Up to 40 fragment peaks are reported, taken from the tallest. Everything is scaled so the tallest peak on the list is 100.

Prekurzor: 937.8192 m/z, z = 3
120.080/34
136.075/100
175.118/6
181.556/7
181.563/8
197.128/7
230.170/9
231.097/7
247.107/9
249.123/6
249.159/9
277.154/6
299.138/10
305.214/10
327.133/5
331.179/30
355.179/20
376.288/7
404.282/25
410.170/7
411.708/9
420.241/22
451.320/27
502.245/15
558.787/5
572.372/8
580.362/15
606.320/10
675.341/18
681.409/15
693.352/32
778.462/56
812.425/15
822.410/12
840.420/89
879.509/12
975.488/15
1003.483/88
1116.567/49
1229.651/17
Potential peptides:
  [TMTpro]-DWSFYLLYYTEFTPTEK[TMTpro]: 0.99
Modifications: a TMTpro tag on the N-terminus and a TMTpro tag on K17
Precursor error: +0.6 ppm
Intensity explained: 80%
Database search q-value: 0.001
Observed mass: 2810.436 Da
Assignments:
120.080 imm. F
136.075 imm. Y
231.097 int(TE)
249.123 int(FT)
249.159 int(YL-CO)
277.154 int(YL)
299.138 int(YY-CO)
305.214 cleaved tag
327.133 int(YY)
420.241 b1+
451.320 y1+
580.362 y2+
606.320 b2+
675.341 b3-H2O+
681.409 y3+
693.352 b3+
778.462 y4+
812.425 a4+
822.410 b4-H2O+
840.420 b4+
879.509 y5+
975.488 a5+
1003.483 b5+
1116.567 b6+
1229.651 b7+

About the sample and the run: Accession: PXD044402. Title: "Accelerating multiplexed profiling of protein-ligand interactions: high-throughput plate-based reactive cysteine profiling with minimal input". Sampled organism(s): Homo sapiens. Experimental condition: strain: HEK293T; material: cell lysate; extract: DBIA-labelled cysteine peptides, streptavidin enrichment. Proteins were subjected to digestion with trypsin. Measured on Orbitrap Eclipse (HCD).